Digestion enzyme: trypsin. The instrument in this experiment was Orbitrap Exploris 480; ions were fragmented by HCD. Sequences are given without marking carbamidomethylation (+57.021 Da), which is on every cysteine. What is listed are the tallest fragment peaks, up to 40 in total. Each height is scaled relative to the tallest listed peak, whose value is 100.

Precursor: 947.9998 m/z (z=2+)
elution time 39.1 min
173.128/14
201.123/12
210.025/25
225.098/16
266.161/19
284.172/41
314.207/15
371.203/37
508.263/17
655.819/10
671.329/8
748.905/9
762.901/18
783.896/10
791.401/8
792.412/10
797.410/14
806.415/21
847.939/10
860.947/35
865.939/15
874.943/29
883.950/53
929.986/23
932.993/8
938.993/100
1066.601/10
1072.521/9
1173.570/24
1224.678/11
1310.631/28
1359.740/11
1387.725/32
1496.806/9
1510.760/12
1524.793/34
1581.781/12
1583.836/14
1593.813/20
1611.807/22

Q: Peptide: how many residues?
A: 17 residues in total.

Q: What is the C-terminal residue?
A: Lysine, i.e. K.

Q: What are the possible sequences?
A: SLLASLHTSRSAYHSHK - confident

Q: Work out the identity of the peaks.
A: 284.172 is y2; 371.203 is y3; 508.263 is y4; 671.329 is y5; 1072.521 is y9; 1173.570 is y10; 1310.631 is y11; 655.819 is y11²⁺; 1510.760 is y13; 1581.781 is y14; 791.401 is y14²⁺; 847.939 is y15²⁺; 201.123 is b2; 314.207 is b3; 1066.601 is b10; 1224.678 is b12; 1387.725 is b13; 1524.793 is b14; 762.901 is b14²⁺; 1611.807 is b15; 806.415 is b15²⁺; 874.943 is b16²⁺; 266.161 is y2-H2O; 1593.813 is b15-H2O; 797.410 is b15-H2O²⁺; 865.939 is b16-H2O²⁺; 173.128 is a2; 1359.740 is a13; 1583.836 is a15; 938.993 is prec-H2O²⁺; 225.098 is int. HS

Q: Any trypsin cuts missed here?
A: 1; cleavage was missed after R10.